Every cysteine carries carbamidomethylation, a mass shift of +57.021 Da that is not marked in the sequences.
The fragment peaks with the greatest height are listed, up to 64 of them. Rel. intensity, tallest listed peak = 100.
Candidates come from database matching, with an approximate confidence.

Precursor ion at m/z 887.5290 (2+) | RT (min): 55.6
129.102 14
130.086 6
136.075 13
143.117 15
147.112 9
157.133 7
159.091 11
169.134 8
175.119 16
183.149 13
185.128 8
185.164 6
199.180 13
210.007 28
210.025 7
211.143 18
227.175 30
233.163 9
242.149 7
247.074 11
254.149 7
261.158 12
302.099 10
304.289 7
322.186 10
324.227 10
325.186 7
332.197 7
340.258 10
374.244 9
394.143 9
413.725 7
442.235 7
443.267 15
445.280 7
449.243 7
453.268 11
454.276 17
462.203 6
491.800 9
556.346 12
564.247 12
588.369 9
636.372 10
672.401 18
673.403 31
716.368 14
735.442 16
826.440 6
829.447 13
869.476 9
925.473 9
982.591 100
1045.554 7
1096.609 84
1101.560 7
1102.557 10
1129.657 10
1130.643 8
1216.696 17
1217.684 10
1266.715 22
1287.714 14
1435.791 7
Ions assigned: 147.11 y1 | 588.37 y6 | 443.27 y9++ | 982.59 y10 | 491.80 y10++ | 1129.66 y11 | 1216.70 y12 | 1287.71 y13 | 227.18 b2 | 340.26 b3 | 129.10 y1-H2O | 130.09 y1-NH3 | 199.18 a2 | 242.15 internal-GAL | 332.20 internal-LFA | 374.24 internal-LLF | 445.28 internal-LLFA
Peptide call: ILLFASFPPTVGALVTK [confident]
Modifications: none
Backbone bonds with an ion: 9 of 16
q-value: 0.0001
Source protein: Putative transport protein Sec24 (TGGT1_277000, A0A125YZT0)
Position in protein: 451-467
Measured neutral mass: 1773.043 Da
Residues the ladder does not order: P9-V11, G12-T16

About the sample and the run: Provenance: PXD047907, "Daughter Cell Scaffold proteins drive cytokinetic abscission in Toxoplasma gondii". Sample: Toxoplasma gondii GT1. Digestion of the proteins employed trypsin. Instrument | Q Exactive.